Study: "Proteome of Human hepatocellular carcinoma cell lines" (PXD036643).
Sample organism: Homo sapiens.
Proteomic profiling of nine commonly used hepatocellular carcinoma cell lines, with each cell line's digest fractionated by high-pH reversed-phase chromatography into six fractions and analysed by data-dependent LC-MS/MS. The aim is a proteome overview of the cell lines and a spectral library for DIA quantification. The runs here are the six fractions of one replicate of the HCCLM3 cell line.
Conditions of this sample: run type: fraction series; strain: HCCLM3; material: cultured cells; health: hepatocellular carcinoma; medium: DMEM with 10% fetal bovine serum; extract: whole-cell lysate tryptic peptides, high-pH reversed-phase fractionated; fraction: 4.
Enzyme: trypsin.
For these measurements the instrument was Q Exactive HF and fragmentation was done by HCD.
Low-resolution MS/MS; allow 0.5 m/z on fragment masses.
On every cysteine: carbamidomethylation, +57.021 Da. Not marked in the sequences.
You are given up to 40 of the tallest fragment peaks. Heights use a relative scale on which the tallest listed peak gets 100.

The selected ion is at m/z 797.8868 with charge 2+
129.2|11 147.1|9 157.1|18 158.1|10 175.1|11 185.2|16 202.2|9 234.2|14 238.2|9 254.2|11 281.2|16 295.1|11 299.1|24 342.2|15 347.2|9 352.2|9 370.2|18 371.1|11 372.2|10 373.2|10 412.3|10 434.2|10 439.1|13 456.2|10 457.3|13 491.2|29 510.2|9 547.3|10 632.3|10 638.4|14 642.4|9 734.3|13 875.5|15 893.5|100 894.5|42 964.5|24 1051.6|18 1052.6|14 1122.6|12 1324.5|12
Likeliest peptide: SSPSNASAPGTFGSLSK
Confidence: 99%
Modifications: none
Molecular formula: C67H107N19O26
Calculated mass: 1593.7635 Da
Precursor mass error: -2.8 ppm
Intensity explained: 61%
Cleavages seen: 10 of 16
Source protein: Ankyrin repeat and SAM domain-containing protein 4B (ANKS4B, Q8N8V4)
Species: Homo sapiens
Measured neutral mass: 1593.759 Da
Order not shown by the fragments: P3-N5, P9-T11, S16-K17
Peak identities:
mz,ion
129.2,y1-H2O+
147.1,y1+ or a2+
157.1,b2-H2O+
175.1,b2+
234.2,y2+
254.2,b3-H2O+
342.2,b4-NH3+
347.2,y3+
434.2,y4+
456.2,b5-NH3+
491.2,y5+
638.4,y6+
875.5,y9-H2O+
893.5,y9+
894.5,y9+ isotope
964.5,y10+
1051.6,y11+
1052.6,y11+ isotope
1122.6,y12+